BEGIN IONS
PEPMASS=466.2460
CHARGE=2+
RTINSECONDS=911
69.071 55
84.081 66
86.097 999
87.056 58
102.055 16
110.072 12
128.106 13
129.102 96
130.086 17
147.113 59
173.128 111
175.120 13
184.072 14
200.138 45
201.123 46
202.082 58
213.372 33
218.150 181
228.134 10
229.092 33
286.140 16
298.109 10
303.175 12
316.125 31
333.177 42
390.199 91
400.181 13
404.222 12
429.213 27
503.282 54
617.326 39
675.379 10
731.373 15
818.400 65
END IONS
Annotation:
mz,ion
84.081,immonium K-NH3
86.097,immonium L/I
87.056,immonium N
129.102,y1-H2O
130.086,y1-NH3
147.113,y1
173.128,a2
184.072,internal-SN-H2O
200.138,y2-H2O
201.123,b2
202.082,internal-SN
218.150,y2
228.134,internal-NL
229.092,internal-NN
286.140,internal-LGD
316.125,internal-SNN
333.177,y3
390.199,y4
400.181,internal-NLGD
429.213,b4
503.282,y5
617.326,y6
731.373,y7
818.400,y8
Best match: LSNNLGDAK (confident, 99%)
Elemental formula: C38H66N12O15
Calculated monoisotopic mass: 930.4771 Da
Protein match: O-succinylhomoserine sulfhydrylase (metZ, A0A1I7MTH9)
Residues: 341-349
Order taken from the database: none

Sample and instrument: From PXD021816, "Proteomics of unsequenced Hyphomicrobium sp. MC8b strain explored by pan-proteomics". Taxonomy: Hyphomicrobium sp. MC8b. Proteins were proteolysed with trypsin. The instrument in this experiment was Q Exactive HF.